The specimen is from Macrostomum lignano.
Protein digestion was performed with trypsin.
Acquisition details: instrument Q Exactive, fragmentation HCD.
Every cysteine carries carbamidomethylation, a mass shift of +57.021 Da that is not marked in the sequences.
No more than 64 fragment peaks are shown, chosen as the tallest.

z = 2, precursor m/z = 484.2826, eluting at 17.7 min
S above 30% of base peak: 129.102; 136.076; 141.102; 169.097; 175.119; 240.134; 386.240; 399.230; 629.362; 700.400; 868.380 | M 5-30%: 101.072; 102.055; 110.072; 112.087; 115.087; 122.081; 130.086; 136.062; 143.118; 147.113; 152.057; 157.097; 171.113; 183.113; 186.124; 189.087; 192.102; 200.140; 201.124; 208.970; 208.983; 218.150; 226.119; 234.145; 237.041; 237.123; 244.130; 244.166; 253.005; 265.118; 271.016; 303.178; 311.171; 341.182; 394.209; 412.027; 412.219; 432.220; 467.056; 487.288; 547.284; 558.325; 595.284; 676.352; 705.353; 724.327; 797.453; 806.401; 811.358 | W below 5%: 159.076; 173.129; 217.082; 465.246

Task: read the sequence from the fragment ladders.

Converting the precursor at m/z 484.2826 (2+) to neutral mass gives 966.551 Da.

The y series goes from the C-terminus, and its starting value is water plus a proton (19.018):
y1 147.113: +128.095 = K
y2 218.150: +71.037 = A
y4 386.240: +168.090 = a mass that would fit A + P
y5 487.288: +101.048 = T
y6 558.325: +71.037 = A
y7 629.362: +71.037 = A
y8 700.400: +71.038 = A
y9 797.453: +97.053 = P
MH+ exceeds the last y ion by 170.10, corresponding to a mass that would fit A + V, or G + L/I

The steps fix [170.10 Da]PAAAT[168.090 Da]AK, where a mass stands for residues that they leave open.

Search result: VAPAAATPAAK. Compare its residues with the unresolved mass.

The gap of 170.10 is VA, calculated 170.106.
The gap of 168.090 is PA, calculated 168.090.
Calculated mass 966.550 Da; observed 966.551 Da.

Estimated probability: 0.99
Annotated peaks: 129.102 is y1-H2O, 130.086 is y1-NH3, 143.118 is a2, 147.113 is y1, 171.113 is b2, 200.140 is y2-H2O, 201.124 is y2-NH3, 218.150 is y2, 226.119 is AAT-H2O internal, 240.134 is APA internal, 244.130 is AAT internal, 311.171 is APAA internal, 341.182 is AATP internal, 386.240 is y4, 399.230 is y9++, 412.219 is PAAAT internal, 487.288 is y5, 558.325 is y6, 629.362 is y7, 700.400 is y8, 797.453 is y9